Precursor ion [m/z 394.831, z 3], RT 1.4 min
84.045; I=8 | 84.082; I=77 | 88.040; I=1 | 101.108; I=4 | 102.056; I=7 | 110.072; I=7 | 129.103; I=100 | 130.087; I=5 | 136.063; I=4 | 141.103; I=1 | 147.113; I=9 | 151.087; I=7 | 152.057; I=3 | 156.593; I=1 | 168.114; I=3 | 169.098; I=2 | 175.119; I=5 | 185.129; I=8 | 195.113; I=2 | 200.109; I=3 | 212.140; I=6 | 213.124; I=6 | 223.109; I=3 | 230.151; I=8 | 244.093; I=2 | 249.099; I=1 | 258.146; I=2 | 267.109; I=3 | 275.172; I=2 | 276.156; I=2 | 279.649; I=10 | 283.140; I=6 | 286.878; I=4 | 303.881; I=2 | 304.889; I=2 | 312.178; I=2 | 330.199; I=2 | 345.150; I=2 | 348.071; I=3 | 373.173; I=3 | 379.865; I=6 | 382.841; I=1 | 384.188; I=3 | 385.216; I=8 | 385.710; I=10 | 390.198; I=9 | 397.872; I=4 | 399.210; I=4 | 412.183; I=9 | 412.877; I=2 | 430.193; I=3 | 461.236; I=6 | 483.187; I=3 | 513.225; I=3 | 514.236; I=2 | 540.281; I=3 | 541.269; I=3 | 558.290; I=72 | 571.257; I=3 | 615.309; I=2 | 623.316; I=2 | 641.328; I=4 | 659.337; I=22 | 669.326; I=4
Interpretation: HESEEGDSHR [90%]
PTMs: none | Bonds covered: 7 of 9 | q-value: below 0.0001 | Protein match: Pre-mRNA 3'-end-processing factor FIP1 (FIP1L1, Q6UN15) | Residues: 552-561 | Species: Homo sapiens | Neutral mass: 1181.471 Da | Order not fixed by the main ion series: H1-E2, S3-E4
Assignments: imm E-H2O at 84.045, imm E at 102.056, imm H at 110.072, y1 at 175.119, y3 at 399.210, y3++ at 200.109, b2 at 267.109, b4 at 483.187, y5 at 571.257, y4 at 514.236, y2 at 312.178, imm D at 88.040, y2++ at 156.593, b2-H2O at 249.099
Likely also present: KTPANEK (2+), giving y1 at 147.113, b2 at 230.151, y2 at 276.156, y3 at 390.198, y4 at 461.236, y5 at 558.290, b6 at 641.328, y6 at 659.337

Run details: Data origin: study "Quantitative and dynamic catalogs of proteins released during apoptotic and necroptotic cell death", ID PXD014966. Species sampled: Homo sapiens. Experimental condition: time: 3 h; method: label-free. The peptides come from proteins digested with trypsin. The experiment used HCD for fragmentation.